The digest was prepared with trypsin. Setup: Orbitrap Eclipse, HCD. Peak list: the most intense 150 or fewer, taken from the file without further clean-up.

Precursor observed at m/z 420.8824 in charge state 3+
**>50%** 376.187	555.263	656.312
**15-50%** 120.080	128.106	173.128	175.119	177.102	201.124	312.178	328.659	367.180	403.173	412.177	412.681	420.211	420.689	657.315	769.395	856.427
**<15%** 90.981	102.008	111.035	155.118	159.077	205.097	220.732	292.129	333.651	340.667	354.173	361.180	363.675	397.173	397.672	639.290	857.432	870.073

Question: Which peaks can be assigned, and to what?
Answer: y1 +R = 175.12, y2 +H = 312.18, y5 +GGE = 555.26, y6 +T = 656.31, y6++ = 328.66, y7 +I = 769.40, y8 +S = 856.43, b2 +VT = 201.12, y6-NH3 = 639.29, a2 = 173.13, int. TG = 159.08, int. GF-CO = 177.10, int. GF = 205.10, int. GFS = 292.13, immonium F = 120.08, y6 13C = 657.32, y8 13C = 857.43

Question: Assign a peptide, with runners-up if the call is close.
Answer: VTGFSITGGEHR, secure, 99%

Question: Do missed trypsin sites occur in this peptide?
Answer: Missed cleavages: none.

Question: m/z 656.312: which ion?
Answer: Peak m/z 656.312 -> y6: the last 6 residues (TGGEHR), charge 1+.